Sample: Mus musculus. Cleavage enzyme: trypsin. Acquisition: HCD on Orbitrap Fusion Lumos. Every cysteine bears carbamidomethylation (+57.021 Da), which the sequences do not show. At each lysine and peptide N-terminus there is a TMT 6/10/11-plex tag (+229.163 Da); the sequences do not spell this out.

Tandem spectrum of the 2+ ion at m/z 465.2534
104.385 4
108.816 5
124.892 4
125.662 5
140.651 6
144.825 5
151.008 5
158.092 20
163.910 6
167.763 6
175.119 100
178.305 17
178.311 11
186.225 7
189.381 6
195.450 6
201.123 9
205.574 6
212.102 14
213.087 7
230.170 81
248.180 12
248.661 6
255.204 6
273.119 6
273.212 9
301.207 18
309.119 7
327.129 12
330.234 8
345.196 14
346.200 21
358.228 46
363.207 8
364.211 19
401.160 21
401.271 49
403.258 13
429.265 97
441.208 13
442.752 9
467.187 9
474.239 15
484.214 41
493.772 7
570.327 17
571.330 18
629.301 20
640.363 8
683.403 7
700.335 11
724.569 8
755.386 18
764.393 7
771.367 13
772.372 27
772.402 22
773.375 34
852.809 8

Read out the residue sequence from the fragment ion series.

The precursor sits at m/z 465.2534 with charge 2+, so the neutral mass is 928.492 Da.

The b series goes from the N-terminus, and its starting value is a proton (1.007):
b1 301.207: +300.200 = A with the terminal +229.16
b2 358.228: +57.021 = G
b3 429.265: +71.037 = A
b5 640.363: +211.098 = a gap (could be N + P, in either order)
b6 755.386: +115.023 = D
Gap between the last b ion and the whole peptide (MH+, less water): 156.10 = R

What the steps support is AGA{211.098}DR; they leave the rest open.

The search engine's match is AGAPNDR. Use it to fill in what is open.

The gap of 211.098 is PN, calculated 211.096.
Total: 928.493 Da calculated, 928.492 Da from the precursor.

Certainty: highly likely, 90%
Labelled peaks: 158.09: y1-NH3, 175.12: y1, 212.10: int. PN, 230.17: cleaved tag, 273.12: y2-NH3, 273.21: a1, 301.21: b1, 327.13: int. PND, 330.23: a2, 358.23: b2, 401.27: a3, 429.27: b3, 484.21: y4-NH3, 629.30: y6, 640.36: b5, 755.39: b6